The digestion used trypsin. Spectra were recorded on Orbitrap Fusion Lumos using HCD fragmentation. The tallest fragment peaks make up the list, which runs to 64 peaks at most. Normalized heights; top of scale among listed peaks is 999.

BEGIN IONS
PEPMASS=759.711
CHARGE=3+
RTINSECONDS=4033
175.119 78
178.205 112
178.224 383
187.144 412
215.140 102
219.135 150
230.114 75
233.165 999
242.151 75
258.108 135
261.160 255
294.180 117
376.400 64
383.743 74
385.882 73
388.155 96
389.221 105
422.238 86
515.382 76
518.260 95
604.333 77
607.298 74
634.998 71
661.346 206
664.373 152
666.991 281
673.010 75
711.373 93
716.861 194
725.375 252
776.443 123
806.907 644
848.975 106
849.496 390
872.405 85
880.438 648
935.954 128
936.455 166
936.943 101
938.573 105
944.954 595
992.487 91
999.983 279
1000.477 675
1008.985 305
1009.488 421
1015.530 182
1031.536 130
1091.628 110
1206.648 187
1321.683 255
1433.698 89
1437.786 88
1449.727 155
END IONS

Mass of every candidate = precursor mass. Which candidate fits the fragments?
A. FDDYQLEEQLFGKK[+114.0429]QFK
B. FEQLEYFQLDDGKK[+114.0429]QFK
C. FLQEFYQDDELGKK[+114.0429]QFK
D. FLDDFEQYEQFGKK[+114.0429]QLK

Candidate C: FLQEFYQDDELGKK[+114.0429]QFK.

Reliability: 90%
Not ruled out: FLQEFYQDDELGK[+114.0429]KQFK (10%)
Fragment matches (top candidate): internal-QE-CO at 230.114 | a2 at 233.165 | internal-LQ at 242.151 | internal-QE at 258.108 | b2 at 261.160 | y2 at 294.180 | b3 at 389.221 | y3 at 422.238 | b4 at 518.260 | y10 2+ at 661.346 | y4 at 664.373 | y11-NH3 2+ at 716.861 | y11 2+ at 725.375 | y12 2+ at 806.907 | y6 at 849.496 | y13 2+ at 880.438 | y14-H2O 2+ at 935.954 | y14-NH3 2+ at 936.455 | y14 2+ at 944.954 | b15 2+ at 992.487 | y15-H2O 2+ at 999.983 | y15-NH3 2+ at 1000.477 | y15 2+ at 1008.985 | y15 2+ 13C at 1009.488 | y8 at 1091.628 | y9 at 1206.648 | y10 at 1321.683 | y11 at 1449.727